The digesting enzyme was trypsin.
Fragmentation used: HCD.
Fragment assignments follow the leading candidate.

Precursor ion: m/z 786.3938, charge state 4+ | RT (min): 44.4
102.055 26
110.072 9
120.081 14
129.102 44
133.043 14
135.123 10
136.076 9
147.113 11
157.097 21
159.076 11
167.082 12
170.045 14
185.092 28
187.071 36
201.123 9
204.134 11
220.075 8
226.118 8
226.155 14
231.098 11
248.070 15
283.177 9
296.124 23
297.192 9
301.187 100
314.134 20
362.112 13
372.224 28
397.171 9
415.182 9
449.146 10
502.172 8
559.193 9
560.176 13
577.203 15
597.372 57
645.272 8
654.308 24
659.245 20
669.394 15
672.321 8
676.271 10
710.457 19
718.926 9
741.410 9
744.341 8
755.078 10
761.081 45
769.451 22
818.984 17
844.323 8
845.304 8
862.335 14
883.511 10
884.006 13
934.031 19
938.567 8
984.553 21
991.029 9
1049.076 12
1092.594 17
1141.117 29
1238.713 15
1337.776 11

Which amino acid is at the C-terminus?
Lysine, symbol K.

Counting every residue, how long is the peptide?
It contains 31 residues.

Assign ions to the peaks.
147.113 y1 +K, 204.134 y2 +G, 301.187 y3 +P, 372.224 y4 +A, 597.372 y6 +PK, 710.457 y7 +I, 938.567 y9 +LD, 1238.713 y12 +GDK, 1337.776 y13 +V, 669.394 y13++, 718.926 y14++ +V, 769.451 y15++ +T, 818.984 y16++ +V, 883.511 y17++ +E, 934.031 y18++ +T, 984.553 y19++ +T, 1049.076 y20++ +E, 1092.594 y21++ +S, 1141.117 y22++ +P, 761.081 y22+++, 248.070 b2 +C(cam)S, 362.112 b3 +N, 449.146 b4 +S, 577.203 b6 +AG, 676.271 b7 +V, 862.335 b9 +GE, 129.102 y1-H2O, 283.177 y3-H2O, 502.172 b5-H2O, 559.193 b6-H2O, 560.176 b6-NH3, 659.245 b7-NH3, 844.323 b9-H2O, 845.304 b9-NH3, 133.043 a1, 220.075 a2, 157.097 internal-GV, 159.076 internal-SA, 167.082 internal-PS-H2O, 185.092 internal-PS, 187.071 internal-GE, 201.123 internal-VT, 226.118 internal-APG, 226.155 internal-PK, 231.098 internal-ET, 296.124 internal-EPS-H2O, 297.192 internal-PKA, 314.134 internal-EPS, 415.182 internal-PSET, 645.272 internal-PSETTE, 102.055 E immonium, 884.006 y17++ isotope

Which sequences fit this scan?
C(cam)SNSAGVGEPSETTEVTVVGDKLDIPKAPGK [0.99]

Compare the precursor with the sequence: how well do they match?
theoretical_mz=786.3948; error=-1.2 ppm.

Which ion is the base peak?
m/z 301.187 is identified as y3, representing the last 3 residues (PGK), charge 1+.

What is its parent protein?
Myomesin-1 (Myom1, Q62234), residues 694 to 724.